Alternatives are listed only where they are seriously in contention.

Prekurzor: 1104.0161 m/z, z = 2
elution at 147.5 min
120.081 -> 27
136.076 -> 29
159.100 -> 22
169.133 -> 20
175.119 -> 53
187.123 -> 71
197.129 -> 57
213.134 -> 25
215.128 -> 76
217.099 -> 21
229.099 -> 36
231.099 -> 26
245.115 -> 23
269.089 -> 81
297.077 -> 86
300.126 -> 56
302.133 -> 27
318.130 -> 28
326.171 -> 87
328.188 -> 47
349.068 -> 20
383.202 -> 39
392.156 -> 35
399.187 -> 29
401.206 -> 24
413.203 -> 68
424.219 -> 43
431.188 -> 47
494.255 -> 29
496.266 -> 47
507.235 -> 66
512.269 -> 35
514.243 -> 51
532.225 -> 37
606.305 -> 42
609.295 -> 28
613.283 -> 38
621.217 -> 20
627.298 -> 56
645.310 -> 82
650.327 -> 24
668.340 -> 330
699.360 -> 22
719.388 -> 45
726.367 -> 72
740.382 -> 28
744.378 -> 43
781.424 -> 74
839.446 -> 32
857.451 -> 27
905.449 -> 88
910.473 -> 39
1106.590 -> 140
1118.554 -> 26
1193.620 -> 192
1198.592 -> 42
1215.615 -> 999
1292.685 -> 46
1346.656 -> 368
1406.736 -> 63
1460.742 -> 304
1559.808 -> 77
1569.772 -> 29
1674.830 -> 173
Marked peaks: {"y4": 424.219, "y6 +PF": 668.340, "y7 +L": 781.424, "y8 +E": 910.473, "y10 +PV": 1106.590, "y11 +S": 1193.620, "y12 +V": 1292.685, "y13 +N": 1406.736, "b2 +C(+45.99)F": 297.077, "y9-H2O 2+": 496.266, "b5-NH3": 621.217, "internal PVE": 326.171, "internal NNY": 392.156, "internal SPVE": 413.203, "Imm-F": 120.081, "Imm-Y": 136.076}
Candidates:
1. C(+45.99)FINNYNVSPVELPFGGYK | 99%
Elemental formula: C102H147N23O28S2 | Monoisotopic mass: 2206.0227 Da | Matched intensity: 26% | Backbone bonds with an ion: 9 of 18 | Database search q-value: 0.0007 | Protein match: Aldehyde dehydrogenase 9 family member A1 (ALDH9A1, A0A8V0Y9P9) | Neutral mass: 2206.018 Da | Termini: one end was not made by the enzyme

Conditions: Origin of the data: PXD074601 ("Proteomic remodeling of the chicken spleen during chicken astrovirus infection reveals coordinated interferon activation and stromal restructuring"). Taxon: Gallus gallus. Sample details: strain: specific-pathogen-free White Leghorn; material: spleen; time: 4 days post-infection. The peptides come from proteins digested with trypsin. Spectra were acquired on Q Exactive.